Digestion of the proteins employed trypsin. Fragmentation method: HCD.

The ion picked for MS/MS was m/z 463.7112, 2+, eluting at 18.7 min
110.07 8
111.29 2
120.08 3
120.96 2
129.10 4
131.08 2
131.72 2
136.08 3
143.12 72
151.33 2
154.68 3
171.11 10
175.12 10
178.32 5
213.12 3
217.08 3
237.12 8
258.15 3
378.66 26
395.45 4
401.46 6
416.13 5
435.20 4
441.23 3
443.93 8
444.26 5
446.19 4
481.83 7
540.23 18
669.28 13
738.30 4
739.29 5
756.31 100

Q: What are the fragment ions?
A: 175.12 y1, 540.23 y3, 669.28 y4, 756.31 y5, 378.66 y5 2+, 435.20 y6 2+, 171.11 b2, 258.15 b3, 738.30 y5-H2O, 739.29 y5-NH3, 143.12 a2, 217.08 internal SE, 110.07 H immonium

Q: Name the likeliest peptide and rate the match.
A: GISEC(nem)HR
Assignment confidence: high, 99%
Lower-ranked matches: none in contention

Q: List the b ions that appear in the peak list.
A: b2 and b3.

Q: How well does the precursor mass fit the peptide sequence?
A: m/z (calc) = 463.7111; error = +0.3 ppm.

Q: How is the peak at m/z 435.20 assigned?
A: At m/z 435.20 the ion is y6 2+, which denotes the last 6 residues (ISECHR), charge 2+.